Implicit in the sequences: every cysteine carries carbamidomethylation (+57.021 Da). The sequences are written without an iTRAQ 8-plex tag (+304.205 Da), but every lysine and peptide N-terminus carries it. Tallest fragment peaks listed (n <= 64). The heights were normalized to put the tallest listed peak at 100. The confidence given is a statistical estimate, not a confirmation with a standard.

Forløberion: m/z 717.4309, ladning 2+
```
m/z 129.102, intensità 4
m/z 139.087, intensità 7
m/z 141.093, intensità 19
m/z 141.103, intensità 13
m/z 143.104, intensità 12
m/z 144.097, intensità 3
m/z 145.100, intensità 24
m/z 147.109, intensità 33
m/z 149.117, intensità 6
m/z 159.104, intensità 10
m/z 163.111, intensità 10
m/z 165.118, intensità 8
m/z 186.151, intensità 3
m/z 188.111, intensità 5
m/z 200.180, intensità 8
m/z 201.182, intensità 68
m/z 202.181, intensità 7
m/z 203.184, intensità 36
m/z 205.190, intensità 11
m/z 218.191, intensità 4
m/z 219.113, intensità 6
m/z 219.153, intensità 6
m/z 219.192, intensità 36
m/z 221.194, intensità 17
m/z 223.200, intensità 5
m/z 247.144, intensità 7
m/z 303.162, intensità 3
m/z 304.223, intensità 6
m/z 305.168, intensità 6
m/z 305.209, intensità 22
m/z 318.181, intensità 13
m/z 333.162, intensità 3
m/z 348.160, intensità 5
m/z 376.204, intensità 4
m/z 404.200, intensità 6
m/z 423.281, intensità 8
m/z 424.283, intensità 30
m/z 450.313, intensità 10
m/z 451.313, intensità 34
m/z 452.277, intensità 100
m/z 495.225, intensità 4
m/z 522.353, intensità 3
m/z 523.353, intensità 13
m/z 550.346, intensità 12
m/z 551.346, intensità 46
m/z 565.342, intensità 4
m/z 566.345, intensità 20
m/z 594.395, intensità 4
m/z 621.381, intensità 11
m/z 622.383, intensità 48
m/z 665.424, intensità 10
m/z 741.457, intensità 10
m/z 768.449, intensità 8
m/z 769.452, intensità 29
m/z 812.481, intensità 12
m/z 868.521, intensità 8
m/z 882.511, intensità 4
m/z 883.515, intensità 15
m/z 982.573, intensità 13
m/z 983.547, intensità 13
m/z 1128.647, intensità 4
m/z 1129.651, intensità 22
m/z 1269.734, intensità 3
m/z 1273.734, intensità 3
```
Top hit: FVGFLDK
Est. probability: 75%
Observed mass: 1432.847 Da
Marked peaks:
ion	m/z
intact tag	305.209
int(GFL)	318.181
a1	424.283
y1	451.313
b1	452.277
a2	523.353
b2	551.346
y2	566.345
b5	868.521
y5	883.515
y6	982.573
b6	983.547

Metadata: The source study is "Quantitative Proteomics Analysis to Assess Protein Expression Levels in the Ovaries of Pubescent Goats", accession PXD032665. The analysed material came from Capra hircus. Sample conditions: strain: Anhui white goat; material: ovary; itraq mix: prepubertal and pubertal ovaries. The proteins were cleaved with trypsin. The peptides were measured on Q Exactive HF.